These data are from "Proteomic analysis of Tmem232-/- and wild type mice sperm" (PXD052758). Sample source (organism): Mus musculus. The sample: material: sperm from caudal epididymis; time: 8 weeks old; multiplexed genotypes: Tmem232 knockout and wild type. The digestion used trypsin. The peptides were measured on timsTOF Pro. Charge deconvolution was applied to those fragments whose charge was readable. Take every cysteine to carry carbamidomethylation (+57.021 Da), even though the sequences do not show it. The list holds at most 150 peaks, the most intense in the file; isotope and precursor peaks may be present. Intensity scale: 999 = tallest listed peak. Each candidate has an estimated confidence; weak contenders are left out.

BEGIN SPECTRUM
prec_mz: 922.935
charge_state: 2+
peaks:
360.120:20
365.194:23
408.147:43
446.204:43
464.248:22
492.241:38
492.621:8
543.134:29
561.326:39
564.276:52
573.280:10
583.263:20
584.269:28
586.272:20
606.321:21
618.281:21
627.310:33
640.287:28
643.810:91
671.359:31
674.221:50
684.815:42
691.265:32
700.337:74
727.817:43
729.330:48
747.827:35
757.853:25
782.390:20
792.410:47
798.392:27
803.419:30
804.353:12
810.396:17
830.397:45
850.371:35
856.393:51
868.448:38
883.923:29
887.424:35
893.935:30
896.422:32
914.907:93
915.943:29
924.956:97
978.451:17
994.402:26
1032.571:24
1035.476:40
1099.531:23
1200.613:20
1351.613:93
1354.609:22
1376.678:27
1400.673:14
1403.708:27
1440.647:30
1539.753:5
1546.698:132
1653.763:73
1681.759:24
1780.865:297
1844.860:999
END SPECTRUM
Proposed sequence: ANLM[Oxidation]HNLGGEEVSVACK
Assignment confidence: 0.99
PTMs: oxidation on M4
Intensity explained: 49%
Bonds covered: 9 of 16
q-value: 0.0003
Protein's organism: Mus musculus
Stretches of unproven order: N6-L7, G9-V12, V14-K17
Marked peaks: b4+ (446.204), y5+ (564.276), b5+ (583.263), b13++ (684.815), y13++ (700.337), y15-CH4SO++ (798.392), b8-CH4SO+ (803.419), b7+ (810.396), y15++ (830.397), b8-NH3+ (850.371), y16++ (887.424), y9+ (978.451), y10+ (1035.476), b13-NH3+ (1351.613), y14+ (1546.698), b16-NH3+ (1681.759), precursor+ (1844.860)